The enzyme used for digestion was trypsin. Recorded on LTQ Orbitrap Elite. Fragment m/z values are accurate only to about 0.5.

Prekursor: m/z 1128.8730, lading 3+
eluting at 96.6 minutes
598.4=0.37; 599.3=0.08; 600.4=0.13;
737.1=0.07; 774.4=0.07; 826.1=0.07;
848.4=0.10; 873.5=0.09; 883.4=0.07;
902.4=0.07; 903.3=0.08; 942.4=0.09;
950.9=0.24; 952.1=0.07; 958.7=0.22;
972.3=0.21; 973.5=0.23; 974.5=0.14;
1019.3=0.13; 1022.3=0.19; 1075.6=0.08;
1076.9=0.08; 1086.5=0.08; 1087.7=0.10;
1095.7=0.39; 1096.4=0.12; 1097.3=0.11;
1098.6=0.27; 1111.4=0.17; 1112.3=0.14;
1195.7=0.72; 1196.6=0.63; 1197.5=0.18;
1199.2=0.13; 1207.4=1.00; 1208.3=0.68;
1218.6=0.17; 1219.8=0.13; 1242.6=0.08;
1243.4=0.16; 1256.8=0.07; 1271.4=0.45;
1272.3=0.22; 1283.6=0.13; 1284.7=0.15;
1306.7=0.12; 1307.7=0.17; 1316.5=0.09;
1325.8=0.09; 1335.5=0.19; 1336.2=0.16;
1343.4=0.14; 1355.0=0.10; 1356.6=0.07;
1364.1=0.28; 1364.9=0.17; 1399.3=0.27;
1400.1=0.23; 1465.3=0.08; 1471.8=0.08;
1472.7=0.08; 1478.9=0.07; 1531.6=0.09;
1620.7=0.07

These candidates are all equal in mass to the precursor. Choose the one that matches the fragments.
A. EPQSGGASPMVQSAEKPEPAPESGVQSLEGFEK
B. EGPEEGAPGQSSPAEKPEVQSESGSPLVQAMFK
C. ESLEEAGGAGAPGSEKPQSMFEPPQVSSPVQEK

Option: C; peptide: ESLEEAGGAGAPGSEKPQSMFEPPQVSSPVQEK. b and y ions matched: 4 for A, 3 for B and 20 for C.

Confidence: 0.99
Fragment matches:
598.4: y11(2+)
600.4: y5
774.4: y7
848.4: b18(2+)
873.5: y8
972.3: b11
1019.3: y30(3+)
1022.3: y18(2+) or b21-H2O(2+)
1086.5: y19(2+) or b22-H2O(2+)
1095.7: b22(2+)
1098.6: y10
1195.7: y11
1196.6: y11 13C
1207.4: y22(2+)
1242.6: y23(2+)
1256.8: b25(2+)
1271.4: y24(2+)
1307.7: y12-NH3
1335.5: y26(2+)
1364.1: y27(2+)
1399.3: y28(2+)
1471.8: y13
1472.7: y13 13C